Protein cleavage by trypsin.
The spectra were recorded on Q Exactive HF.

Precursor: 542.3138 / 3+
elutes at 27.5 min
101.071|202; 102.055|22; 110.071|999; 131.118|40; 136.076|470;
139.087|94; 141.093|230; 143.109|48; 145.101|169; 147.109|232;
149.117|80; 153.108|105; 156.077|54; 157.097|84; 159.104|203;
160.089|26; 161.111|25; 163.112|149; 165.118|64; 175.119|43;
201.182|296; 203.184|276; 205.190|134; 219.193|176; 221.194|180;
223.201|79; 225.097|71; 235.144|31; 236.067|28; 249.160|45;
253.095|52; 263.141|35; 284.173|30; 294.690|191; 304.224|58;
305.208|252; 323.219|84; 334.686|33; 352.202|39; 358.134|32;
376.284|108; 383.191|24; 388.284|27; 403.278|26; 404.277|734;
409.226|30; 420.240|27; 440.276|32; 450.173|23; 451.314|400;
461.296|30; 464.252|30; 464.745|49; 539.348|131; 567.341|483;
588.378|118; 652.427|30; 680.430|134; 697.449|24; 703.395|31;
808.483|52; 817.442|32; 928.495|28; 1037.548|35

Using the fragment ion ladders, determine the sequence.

For the precursor at m/z 542.3138 in charge state 3+, the neutral mass is 1623.920 Da.

y ladder from the C-terminus, baseline water + proton = 19.018:
y1 451.314: +432.296 = K(+304.21)
y2 588.378: +137.064 = H
y3 703.395: +115.017 = D
y4 817.442: +114.047 = N
From the final y ion to the full peptide (MH+): 807.48 = residues left unassigned

b ladder, starting at 1.007 for a proton, read from the N-terminus:
b1 404.277: +403.270 = V with the terminal +304.21
b2 567.341: +163.064 = Y
b3 680.430: +113.089 = L/I
b4 808.483: +128.053 = Q
b6 1037.548: +229.065 = a mass that would fit D + N
Last b ion to MH+ minus water: 569.37 = a mass that would fit H + K(+304.21)

Spectrum assigned to (itraq8)-VYLQNDHK(itraq8) (calc. 1623.919 Da). The steps do not tell L from I, so the letters chosen there are not shown by the ladders.

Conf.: 0.99
Interpreted peaks: [(451.314, "y1"), (588.378, "y2"), (294.690, "y2++"), (703.395, "y3"), (352.202, "y3++"), (817.442, "y4"), (409.226, "y4++"), (404.277, "b1"), (567.341, "b2"), (680.430, "b3"), (808.483, "b4"), (1037.548, "b6"), (464.252, "y5-H2O++"), (464.745, "y5-NH3++"), (376.284, "a1"), (539.348, "a2"), (652.427, "a3"), (358.134, "internal-QND"), (101.071, "imm Q"), (110.071, "imm H"), (136.076, "imm Y"), (305.208, "tag ion")]